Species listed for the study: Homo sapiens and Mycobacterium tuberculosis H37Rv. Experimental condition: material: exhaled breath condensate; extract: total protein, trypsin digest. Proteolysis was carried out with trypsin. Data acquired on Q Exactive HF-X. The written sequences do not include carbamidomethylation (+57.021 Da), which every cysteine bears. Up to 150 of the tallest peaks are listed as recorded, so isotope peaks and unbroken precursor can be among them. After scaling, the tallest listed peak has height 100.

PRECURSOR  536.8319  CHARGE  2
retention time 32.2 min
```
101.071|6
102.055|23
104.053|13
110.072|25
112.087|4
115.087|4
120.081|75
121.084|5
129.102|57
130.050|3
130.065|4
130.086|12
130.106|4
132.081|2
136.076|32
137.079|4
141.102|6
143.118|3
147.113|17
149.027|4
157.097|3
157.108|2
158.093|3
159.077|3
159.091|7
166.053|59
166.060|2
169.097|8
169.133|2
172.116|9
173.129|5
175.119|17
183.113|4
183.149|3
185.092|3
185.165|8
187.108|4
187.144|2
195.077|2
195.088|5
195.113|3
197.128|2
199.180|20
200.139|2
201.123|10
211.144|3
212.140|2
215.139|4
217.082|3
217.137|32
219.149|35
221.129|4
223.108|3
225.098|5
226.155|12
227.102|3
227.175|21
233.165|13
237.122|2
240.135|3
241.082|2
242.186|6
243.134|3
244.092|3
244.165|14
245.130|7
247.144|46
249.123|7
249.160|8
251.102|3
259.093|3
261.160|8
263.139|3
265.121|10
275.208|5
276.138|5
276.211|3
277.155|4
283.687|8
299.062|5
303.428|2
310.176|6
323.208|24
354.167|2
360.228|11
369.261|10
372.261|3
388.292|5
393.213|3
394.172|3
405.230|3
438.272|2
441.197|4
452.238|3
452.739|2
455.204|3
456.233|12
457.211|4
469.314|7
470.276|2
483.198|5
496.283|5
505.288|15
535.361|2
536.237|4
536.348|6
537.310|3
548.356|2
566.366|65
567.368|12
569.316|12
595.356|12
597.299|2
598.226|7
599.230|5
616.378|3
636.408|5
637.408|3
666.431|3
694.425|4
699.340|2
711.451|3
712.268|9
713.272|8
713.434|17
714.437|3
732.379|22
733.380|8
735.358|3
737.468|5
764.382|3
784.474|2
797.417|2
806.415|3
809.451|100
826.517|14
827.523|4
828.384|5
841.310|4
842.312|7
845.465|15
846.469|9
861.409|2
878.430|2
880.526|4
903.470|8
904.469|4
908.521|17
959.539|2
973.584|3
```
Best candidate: VFLFPPKPK
Match probability: 50%
Also possible: VFIFPPKPK, 50%
Leucine and isoleucine cannot be told apart here.
Labelled peaks for the first candidate:
imm(F)	120.081
imm(F) 13C	121.084
y1-H2O	129.102
y1-NH3	130.086
y1	147.113
a2	219.149
y2-H2O	226.155
y2	244.165
b2	247.144
y5++	283.687
internal PPK	323.208
b3	360.228
y3	372.261
y4	469.314
internal FPPK	470.276
y5	566.366
y5 13C	567.368
y6	713.434
y6 13C	714.437
y7	826.517
y7 13C	827.523
y8	973.584